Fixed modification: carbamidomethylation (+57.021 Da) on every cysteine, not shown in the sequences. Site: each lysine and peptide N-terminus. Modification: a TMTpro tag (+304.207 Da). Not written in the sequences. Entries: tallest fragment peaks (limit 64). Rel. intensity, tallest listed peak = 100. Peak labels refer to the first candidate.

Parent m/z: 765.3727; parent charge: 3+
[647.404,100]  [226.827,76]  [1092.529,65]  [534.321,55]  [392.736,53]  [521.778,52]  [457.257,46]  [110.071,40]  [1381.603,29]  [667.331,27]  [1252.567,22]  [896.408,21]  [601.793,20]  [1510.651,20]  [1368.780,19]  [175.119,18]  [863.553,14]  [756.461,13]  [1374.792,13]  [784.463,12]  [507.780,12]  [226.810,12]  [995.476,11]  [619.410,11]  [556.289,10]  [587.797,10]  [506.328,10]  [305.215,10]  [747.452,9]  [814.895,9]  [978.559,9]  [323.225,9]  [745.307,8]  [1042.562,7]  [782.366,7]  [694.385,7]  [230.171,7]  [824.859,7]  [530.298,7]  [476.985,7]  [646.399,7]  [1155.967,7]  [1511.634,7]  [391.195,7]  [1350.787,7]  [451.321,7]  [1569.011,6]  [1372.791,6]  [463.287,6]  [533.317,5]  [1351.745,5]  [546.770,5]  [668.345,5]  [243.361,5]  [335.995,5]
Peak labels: 175.119 y1 +R, 391.195 y3 +TD, 782.366 y6 +DYI, 896.408 y7 +N, 995.476 y8 +V, 1092.529 y9 +P, 546.770 y9^2, 1252.567 y10 +C, 1381.603 y11 +E, 1510.651 y12 +E, 463.287 b2 +TG, 534.321 b3 +A, 647.404 b4 +I, 784.463 b5 +H, 392.736 b5^2, 457.257 b6^2 +E, 521.778 b7^2 +E, 601.793 b8^2 +C, 506.328 a3, 619.410 a4, 110.071 imm H, 305.215 tag ion
Proposed sequence: TGAIHEECPVNDYITDR
Assignment confidence: 0.99
Also possible: none close
PTMs: only the fixed ones
Chemical formula: C91[13C]7H153N25[15N]2O34S
Share of listed intensity explained: 63%
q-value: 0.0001
Species: Bdellovibrio bacteriovorus
Measured neutral mass: 2293.096 Da

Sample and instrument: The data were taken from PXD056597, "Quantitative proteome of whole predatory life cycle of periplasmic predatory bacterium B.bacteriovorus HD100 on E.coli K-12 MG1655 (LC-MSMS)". Sampled organism(s): Bdellovibrio bacteriovorus HD100. Experimental condition: strain: HD100 and K-12 MG1655; material: cell pellet; genotype: wild type; medium: Ca/HEPES buffer. enzyme=trypsin. Spectrometer: Orbitrap Fusion Lumos.